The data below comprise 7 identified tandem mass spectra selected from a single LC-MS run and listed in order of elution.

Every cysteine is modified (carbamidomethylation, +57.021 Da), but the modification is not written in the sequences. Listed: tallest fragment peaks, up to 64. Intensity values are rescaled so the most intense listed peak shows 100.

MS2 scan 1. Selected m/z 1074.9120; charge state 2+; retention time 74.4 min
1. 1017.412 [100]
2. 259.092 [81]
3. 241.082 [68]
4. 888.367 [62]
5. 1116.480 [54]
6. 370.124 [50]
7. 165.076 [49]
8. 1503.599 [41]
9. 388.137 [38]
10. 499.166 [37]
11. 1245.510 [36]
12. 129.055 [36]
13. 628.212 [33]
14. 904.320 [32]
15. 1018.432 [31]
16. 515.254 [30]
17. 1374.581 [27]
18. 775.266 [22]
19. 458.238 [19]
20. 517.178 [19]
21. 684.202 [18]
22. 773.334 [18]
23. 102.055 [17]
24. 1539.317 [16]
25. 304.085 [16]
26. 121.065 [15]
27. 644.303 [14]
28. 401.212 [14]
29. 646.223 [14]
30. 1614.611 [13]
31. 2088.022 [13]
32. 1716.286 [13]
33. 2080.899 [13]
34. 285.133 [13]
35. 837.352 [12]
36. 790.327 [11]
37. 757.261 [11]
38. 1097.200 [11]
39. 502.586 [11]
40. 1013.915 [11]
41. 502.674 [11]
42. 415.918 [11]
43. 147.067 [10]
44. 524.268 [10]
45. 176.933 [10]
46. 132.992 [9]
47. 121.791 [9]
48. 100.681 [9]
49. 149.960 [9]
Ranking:
- EEEEEEEEVEDEEGGPRE (prob. 0.99)
Share of listed intensity explained: 69%
Bonds covered: 14 of 17
From protein: Shiftless antiviral inhibitor of ribosomal frameshifting protein (SHFL, Q9NUL5)
Protein positions: 274-291
Protein's organism: Homo sapiens
Fragment ions:
a1+ 102.055
b2-H2O+ 241.082
b2+ 259.092
b3-H2O+ 370.124
b3+ 388.137
y3+ 401.212
y4+ 458.238
b4-H2O+ 499.166
y5+ 515.254
b4+ 517.178
b5-H2O+ 628.212
y6+ 644.303
b5+ 646.223
b6-H2O+ 757.261
y7+ 773.334
b6+ 775.266
y8+ 888.367
b7+ 904.320
y9+ 1017.412
y10+ 1116.480
y11+ 1245.510
y12+ 1374.581
y13+ 1503.599
y14-H2O+ 1614.611

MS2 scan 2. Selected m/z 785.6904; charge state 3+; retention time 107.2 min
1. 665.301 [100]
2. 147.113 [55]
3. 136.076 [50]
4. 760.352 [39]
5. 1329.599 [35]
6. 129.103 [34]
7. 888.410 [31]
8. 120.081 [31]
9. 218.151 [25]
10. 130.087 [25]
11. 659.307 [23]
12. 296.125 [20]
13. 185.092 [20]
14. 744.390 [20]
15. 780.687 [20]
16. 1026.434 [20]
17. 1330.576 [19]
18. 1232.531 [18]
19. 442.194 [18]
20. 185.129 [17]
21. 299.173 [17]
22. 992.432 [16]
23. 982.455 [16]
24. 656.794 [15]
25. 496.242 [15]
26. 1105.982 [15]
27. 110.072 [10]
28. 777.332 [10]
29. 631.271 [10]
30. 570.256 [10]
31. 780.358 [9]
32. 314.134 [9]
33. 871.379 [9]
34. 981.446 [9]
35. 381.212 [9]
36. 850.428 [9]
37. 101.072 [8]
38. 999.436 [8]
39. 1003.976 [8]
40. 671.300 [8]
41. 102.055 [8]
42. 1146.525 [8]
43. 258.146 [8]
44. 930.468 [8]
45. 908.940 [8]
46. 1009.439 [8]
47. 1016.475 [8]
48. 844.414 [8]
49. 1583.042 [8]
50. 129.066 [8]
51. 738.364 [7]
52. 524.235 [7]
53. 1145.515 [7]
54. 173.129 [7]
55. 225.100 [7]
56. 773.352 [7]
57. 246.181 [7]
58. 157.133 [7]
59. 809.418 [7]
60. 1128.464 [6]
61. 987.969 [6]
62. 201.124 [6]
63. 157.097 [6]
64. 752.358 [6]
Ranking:
- LANYGEYSGAPSEQQTYDYAK (prob. 0.90)
Share of listed intensity explained: 69%
Bonds covered: 13 of 20
From protein: ATP-citrate synthase (ACLY, P53396)
Protein positions: 301-321
Protein's organism: Homo sapiens
Fragment ions:
Imm-Q 101.072
Imm-E 102.055
int. GA 129.066
y1-H2O+ 129.103
y1-NH3+ 130.087
Imm-Y 136.076
y1+ 147.113
int. PS-CO 157.097
a2+ 157.133
int. PS 185.092
b2+ 185.129
y2-NH3+ 201.124
y2+ 218.151
int. PSE-H2O 296.125
b3+ 299.173
int. PSE 314.134
y3+ 381.212
int. PSEQ 442.194
y4+ 496.242
int. PSEQQ 570.256
b6-NH3+ 631.271
y11-NH3++ 656.794
y5+ 659.307
y11++ 665.301
int. PSEQQT 671.300
y6+ 760.352
y7-NH3+ 871.379
y7+ 888.410
y8-NH3+ 999.436
b10-NH3+ 1009.439
y8+ 1016.475
y9+ 1145.515
y9+ isotope 1146.525
y10+ 1232.531
y11+ 1329.599

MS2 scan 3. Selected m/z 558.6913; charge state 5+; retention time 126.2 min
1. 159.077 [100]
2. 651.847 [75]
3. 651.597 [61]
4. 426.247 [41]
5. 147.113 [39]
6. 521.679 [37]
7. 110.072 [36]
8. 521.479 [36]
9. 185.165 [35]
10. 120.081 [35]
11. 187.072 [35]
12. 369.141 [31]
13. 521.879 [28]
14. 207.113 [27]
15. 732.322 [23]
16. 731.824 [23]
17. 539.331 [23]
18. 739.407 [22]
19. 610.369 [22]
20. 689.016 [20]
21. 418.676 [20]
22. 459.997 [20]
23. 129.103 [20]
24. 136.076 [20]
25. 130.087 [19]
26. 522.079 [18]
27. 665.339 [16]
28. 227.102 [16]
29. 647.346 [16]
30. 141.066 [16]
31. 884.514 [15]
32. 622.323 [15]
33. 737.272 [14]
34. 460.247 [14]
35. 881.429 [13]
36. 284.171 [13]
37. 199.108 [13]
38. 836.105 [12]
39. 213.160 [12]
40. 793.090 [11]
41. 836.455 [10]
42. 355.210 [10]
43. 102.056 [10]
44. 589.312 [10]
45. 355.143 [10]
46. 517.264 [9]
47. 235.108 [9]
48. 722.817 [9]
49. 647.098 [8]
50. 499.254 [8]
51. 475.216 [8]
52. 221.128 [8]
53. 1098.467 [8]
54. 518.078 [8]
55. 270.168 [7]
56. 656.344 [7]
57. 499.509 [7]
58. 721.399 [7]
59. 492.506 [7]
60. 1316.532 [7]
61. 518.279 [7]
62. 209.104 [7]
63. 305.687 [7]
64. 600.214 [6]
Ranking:
- DAPEEEDHVLVLRKSNFAEALAAHK (prob. 0.90)
Share of listed intensity explained: 49%
Bonds covered: 10 of 24
From protein: Protein disulfide-isomerase (P4HB, P07237)
Protein positions: 18-42
Protein's organism: Homo sapiens
Fragment ions:
Imm-E 102.056
Imm-H 110.072
Imm-F 120.081
y1-H2O+ 129.103
y1-NH3+ 130.087
y1+ 147.113
a2+ 159.077
b2+ 187.072
y5++ 270.168
y2+ 284.171
y6++ 305.687
y3+ 355.210
y4+ 426.247
y23^5 521.479
y23^5 isotope 521.679
y23^5 2nd isotope 521.879
y23^5 3rd isotope 522.079
y5+ 539.331
int. PEEED 600.214
y6+ 610.369
y7-H2O+ 721.399
int. PEEEDH 737.272
y7+ 739.407
y21+++ 793.090
y16++ 884.514

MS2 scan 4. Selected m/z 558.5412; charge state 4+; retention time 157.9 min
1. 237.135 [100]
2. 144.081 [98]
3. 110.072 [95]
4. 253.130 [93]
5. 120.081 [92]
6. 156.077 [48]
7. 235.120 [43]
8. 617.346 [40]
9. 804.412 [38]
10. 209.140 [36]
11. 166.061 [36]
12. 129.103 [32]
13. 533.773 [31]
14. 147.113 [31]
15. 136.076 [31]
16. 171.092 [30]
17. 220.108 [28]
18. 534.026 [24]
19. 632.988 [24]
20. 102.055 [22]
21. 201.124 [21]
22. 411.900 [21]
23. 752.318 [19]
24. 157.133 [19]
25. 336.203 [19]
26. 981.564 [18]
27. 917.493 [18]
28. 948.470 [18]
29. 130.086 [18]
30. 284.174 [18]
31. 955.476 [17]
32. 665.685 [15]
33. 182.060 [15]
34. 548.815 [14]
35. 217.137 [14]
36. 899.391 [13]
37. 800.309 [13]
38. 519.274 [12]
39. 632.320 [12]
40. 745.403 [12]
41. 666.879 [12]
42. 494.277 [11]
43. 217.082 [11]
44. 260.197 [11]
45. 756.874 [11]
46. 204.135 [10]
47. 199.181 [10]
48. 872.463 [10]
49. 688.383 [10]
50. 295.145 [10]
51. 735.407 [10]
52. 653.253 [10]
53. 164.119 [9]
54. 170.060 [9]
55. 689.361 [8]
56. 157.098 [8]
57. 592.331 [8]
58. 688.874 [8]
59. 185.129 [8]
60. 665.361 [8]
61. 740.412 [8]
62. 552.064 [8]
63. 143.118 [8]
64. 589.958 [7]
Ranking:
- VHVGDEDFVHLRVFQSLPH (prob. 0.90)
Share of listed intensity explained: 53%
Bonds covered: 9 of 18
From protein: Cystatin-B (CSTB, P04080)
Protein positions: 57-75
Protein's organism: Homo sapiens
Fragment ions:
Imm-E 102.055
Imm-H 110.072
Imm-F 120.081
int. VG-CO 129.103
y1+ 156.077
int. VG 157.098
int. SL 201.124
a2+ 209.140
y2-H2O+ 235.120
b2+ 237.135
y2+ 253.130
b3+ 336.203
y10+++ 411.900
y18++++ 533.773
y18++++ isotope 534.026
y9++ 548.815
y10++ 617.346
y11++ 666.879
y12++ 740.412
b7+ 752.318
b8+ 899.391
y16++ 948.470

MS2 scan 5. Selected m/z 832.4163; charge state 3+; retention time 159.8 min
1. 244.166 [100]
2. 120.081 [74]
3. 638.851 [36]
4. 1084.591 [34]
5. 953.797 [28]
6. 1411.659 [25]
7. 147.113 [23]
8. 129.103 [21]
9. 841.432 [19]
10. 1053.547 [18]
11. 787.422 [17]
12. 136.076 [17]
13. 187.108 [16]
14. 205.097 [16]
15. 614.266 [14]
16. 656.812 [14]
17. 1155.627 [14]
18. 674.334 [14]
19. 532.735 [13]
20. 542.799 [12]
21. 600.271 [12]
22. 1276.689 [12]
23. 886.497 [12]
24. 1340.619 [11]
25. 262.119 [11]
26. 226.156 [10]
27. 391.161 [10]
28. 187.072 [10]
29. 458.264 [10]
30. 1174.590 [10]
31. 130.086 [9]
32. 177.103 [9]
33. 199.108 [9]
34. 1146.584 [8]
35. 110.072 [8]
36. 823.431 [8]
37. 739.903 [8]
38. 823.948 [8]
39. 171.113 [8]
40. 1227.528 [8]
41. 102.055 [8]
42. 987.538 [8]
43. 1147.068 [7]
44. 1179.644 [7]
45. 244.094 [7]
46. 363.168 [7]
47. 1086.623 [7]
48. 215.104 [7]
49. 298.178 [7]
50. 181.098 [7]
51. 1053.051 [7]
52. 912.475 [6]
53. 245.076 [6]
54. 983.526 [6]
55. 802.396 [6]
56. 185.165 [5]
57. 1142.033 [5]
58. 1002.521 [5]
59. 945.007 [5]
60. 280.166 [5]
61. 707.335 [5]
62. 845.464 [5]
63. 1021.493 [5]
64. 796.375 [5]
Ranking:
- FGGETDEATRYIAPTVLTDVDPK (prob. 0.99)
Share of listed intensity explained: 72%
Bonds covered: 17 of 22
From protein: Aldehyde dehydrogenase family 3 member A2 (ALDH3A2, P51648)
Protein positions: 302-324
Protein's organism: Homo sapiens
Fragment ions:
Imm-E 102.055
Imm-F 120.081
y1-H2O+ 129.103
y1-NH3+ 130.086
Imm-Y 136.076
y1+ 147.113
int. PT-CO 171.113
a2+ 177.103
int. PT-H2O 181.098
int. GE 187.072
int. DV-CO 187.108
int. PT 199.108
b2+ 205.097
int. DV 215.104
y2-H2O+ 226.156
int. GGE 244.094
y2+ 244.166
int. DE 245.076
b3+ 262.119
int. PTV-H2O 280.166
int. PTV 298.178
a4+ 363.168
b4+ 391.161
y4+ 458.264
b10++ 532.735
y10++ 542.799
b11++ 614.266
y6+ 674.334
y7+ 787.422
b15-H2O++ 796.375
y8+ 886.497
y17++ 945.007
y9+ 987.538
y18++ 1002.521
y19++ 1053.051
y10+ 1084.591
y11+ 1155.627
y22++ 1174.590
b11+ 1227.528
b12+ 1340.619
b13+ 1411.659

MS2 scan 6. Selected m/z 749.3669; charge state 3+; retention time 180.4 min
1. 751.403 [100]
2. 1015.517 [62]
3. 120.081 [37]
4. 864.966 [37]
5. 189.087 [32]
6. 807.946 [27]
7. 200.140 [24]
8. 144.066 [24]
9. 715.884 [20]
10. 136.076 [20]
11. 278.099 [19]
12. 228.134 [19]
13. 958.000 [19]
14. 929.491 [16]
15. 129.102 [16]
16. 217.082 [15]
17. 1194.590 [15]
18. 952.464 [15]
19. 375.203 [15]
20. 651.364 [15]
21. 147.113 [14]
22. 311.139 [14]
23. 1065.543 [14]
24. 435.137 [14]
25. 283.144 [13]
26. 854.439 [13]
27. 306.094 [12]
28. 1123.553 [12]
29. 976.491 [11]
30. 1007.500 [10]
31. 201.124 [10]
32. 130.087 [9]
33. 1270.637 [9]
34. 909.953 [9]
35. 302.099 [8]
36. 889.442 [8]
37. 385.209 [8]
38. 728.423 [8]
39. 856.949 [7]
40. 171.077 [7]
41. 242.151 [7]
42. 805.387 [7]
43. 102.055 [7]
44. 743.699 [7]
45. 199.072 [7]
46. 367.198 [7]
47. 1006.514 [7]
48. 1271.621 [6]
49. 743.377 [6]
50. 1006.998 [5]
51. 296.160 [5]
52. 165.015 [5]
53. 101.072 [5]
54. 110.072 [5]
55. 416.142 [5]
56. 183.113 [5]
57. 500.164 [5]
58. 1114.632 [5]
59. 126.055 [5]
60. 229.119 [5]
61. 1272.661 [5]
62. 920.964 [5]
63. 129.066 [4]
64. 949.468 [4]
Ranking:
- DTN[Deamidated]GENIAESLVAEGLATRRE (prob. 0.90)
Share of listed intensity explained: 54%
Bonds covered: 8 of 20
From protein: Staphylococcal nuclease domain-containing protein 1 (SND1, Q7KZF4)
Protein positions: 117-137
Protein's organism: Homo sapiens
Fragment ions:
Imm-E 102.055
int. SL-H2O 183.113
a2+ 189.087
b2-H2O+ 199.072
int. NI-CO 200.140
int. SL 201.124
b2+ 217.082
int. NI 228.134
int. GLA 242.151
int. N[Deamidated]GE 302.099
int. N[Deamidated]GEN 416.142
b5-H2O+ 500.164
y12++ 651.364
y13++ 715.884
precursor-NH3+++ 743.699
y14++ 751.403
y15++ 807.946
y16++ 864.966
y17++ 929.491
y18++ 958.000
y19-H2O++ 1006.514
y19-NH3++ 1006.998
y19-NH3++ isotope 1007.500
y19++ 1015.517
precursor++ 1123.553

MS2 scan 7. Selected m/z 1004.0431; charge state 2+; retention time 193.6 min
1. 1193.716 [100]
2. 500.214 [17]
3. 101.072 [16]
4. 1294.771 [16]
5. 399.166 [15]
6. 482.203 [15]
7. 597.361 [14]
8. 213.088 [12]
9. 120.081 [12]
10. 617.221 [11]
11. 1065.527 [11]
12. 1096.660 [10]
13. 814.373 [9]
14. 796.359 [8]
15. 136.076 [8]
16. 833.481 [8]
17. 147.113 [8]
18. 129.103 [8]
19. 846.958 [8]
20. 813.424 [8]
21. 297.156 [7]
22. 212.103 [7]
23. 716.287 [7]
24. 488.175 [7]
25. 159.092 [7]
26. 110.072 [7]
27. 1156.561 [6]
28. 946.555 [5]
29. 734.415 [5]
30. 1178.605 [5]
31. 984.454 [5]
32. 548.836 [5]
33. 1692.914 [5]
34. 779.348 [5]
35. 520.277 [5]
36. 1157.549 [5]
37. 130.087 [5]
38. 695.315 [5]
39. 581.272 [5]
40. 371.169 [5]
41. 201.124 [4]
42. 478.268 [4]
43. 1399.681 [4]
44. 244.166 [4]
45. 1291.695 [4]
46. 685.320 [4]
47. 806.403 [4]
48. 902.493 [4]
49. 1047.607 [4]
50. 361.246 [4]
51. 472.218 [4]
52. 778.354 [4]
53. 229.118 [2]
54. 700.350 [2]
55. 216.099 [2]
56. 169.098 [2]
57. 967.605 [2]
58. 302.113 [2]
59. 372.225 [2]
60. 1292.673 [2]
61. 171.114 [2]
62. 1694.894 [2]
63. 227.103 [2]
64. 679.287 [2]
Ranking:
- VSQPDWTPPPEVTLVLTK (prob. 0.90)
Share of listed intensity explained: 60%
Bonds covered: 6 of 17
From protein: Protein disulfide-isomerase A4 (PDIA4, P13667)
Protein positions: 167-184
Protein's organism: Homo sapiens
Fragment ions:
Imm-Q 101.072
y1-H2O+ 129.103
y1-NH3+ 130.087
y1+ 147.113
Imm-W 159.092
b2-H2O+ 169.098
int. VT 201.124
int. PD 213.088
int. SQ 216.099
int. PE 227.103
int. EV 229.118
b3-H2O+ 297.156
int. DW 302.113
y3+ 361.246
int. PDW 399.166
int. PDWT 500.214
int. PPPEV 520.277
y10++ 548.836
y11++ 597.361
b6-H2O+ 695.315
b7-H2O+ 796.359
b7+ 814.373
y15++ 846.958
y10+ 1096.660
y11+ 1193.716
y12+ 1294.771
y15+ 1692.914

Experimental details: The origin of the sample is Homo sapiens. Sample conditions: method: Q Exactive, LC-MS/MS. The fragments were produced by HCD.